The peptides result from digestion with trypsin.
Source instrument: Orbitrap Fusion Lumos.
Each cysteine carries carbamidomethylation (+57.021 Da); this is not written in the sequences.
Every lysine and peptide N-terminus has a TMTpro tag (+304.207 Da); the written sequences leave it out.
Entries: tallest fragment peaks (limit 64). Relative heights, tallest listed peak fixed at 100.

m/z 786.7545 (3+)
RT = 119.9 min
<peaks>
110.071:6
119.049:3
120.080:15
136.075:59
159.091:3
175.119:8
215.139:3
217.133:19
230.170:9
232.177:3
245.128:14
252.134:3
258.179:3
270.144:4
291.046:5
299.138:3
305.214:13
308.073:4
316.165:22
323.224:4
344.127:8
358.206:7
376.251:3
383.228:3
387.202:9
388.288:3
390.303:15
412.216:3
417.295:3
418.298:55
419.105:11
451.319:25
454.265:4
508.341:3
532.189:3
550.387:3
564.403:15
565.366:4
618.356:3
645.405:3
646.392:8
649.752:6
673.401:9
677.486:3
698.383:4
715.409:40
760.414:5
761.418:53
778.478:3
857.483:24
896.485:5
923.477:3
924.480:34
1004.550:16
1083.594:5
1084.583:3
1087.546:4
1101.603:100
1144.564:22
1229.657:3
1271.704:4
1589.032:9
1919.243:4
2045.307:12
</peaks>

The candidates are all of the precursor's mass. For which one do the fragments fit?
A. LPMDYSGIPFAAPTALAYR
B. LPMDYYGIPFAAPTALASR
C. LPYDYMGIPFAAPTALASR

Candidate B, LPMDYYGIPFAAPTALASR. Series b and y, matched ions: 5 for A, 14 for B and 11 for C.

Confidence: 0.99
Assignments: 120.080 -> F immonium, 136.075 -> Y immonium, 175.119 -> y1, 217.133 -> int. PF-CO, 245.128 -> int. PF, 252.134 -> int. APT-H2O, 270.144 -> int. APT, 305.214 -> whole tag, 316.165 -> y3-NH3, 344.127 -> int. PMD, 358.206 -> y7²⁺, 383.228 -> int. PTAL, 387.202 -> int. PFAA, 390.303 -> a1, 418.298 -> b1, 454.265 -> int. PTALA, 618.356 -> y6, 646.392 -> b3, 698.383 -> y7-NH3, 715.409 -> y7, 761.418 -> b4, 857.483 -> y9, 896.485 -> a5, 924.480 -> b5, 1004.550 -> y10, 1083.594 -> y11-H2O, 1084.583 -> y11-NH3, 1087.546 -> b6, 1101.603 -> y11, 1144.564 -> b7, 1271.704 -> y13